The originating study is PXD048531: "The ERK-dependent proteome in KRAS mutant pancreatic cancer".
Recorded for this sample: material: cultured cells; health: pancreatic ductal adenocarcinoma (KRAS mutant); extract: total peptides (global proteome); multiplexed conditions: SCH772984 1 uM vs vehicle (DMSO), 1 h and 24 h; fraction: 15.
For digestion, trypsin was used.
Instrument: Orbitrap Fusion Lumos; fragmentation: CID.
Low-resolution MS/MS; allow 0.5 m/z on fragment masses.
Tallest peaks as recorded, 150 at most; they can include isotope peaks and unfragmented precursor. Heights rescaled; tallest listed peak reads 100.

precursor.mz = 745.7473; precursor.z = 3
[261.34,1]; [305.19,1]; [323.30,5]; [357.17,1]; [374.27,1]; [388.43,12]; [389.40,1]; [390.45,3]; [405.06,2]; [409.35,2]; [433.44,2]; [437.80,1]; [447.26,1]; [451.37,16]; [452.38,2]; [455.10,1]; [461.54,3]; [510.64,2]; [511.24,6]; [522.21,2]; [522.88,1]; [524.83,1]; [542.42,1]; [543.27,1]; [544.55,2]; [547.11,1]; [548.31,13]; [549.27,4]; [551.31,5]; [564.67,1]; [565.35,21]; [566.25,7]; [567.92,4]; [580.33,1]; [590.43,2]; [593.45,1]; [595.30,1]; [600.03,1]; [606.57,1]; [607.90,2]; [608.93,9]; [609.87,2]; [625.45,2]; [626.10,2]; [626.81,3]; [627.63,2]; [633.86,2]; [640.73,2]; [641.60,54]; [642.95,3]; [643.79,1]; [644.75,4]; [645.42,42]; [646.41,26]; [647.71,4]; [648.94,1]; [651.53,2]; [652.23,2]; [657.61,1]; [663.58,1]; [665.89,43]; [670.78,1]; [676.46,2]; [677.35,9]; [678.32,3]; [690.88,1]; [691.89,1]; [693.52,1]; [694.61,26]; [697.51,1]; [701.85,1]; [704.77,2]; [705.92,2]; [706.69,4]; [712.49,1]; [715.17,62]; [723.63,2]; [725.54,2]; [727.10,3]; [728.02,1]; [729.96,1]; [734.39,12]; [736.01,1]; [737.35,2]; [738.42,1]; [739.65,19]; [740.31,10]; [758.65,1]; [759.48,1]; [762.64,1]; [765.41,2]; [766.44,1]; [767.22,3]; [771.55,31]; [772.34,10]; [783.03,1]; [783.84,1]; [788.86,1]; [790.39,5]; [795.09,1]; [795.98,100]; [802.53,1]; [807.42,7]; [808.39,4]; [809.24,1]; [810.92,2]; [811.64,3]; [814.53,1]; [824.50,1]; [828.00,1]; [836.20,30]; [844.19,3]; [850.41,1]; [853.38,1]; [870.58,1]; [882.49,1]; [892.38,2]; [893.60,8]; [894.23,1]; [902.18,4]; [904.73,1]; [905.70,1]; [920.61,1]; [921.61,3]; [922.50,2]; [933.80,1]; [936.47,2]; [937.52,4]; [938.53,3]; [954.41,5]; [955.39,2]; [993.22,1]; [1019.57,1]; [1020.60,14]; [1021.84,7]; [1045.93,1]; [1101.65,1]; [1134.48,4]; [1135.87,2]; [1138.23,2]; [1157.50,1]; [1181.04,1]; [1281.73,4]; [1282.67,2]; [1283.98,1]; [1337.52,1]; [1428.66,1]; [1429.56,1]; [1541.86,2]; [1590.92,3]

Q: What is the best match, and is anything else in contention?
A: {"[TMTpro]-QDPYLVNFFLENK[TMTpro]": "almost certain"}

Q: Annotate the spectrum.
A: 451.37 -> y1 | 452.38 -> y1 13C | 548.31 -> b2 | 549.27 -> b2 13C | 551.31 -> y6 2+ | 565.35 -> y2 | 566.25 -> y2 13C | 567.92 -> b7 2+ | 641.60 -> b8 2+ | 645.42 -> b3 | 676.46 -> y3-H2O | 677.35 -> y3-NH3 | 678.32 -> y3-NH3 13C | 694.61 -> y3 | 715.17 -> b9 2+ | 771.55 -> b10 2+ | 795.98 -> y10 2+ | 807.42 -> y4 | 836.20 -> b11 2+ | 902.18 -> y12 2+ | 921.61 -> b5 | 922.50 -> b5 13C | 937.52 -> y5-NH3 | 1020.60 -> b6 | 1281.73 -> b8 | 1282.67 -> b8 13C | 1590.92 -> y10

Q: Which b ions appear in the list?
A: b2, b3, b5, b6, b7, b8, b9, b10 and b11.

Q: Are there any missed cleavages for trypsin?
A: None were missed.

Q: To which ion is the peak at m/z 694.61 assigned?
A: That peak, m/z 694.61, is y3: the last 3 residues (ENK), charge 1+.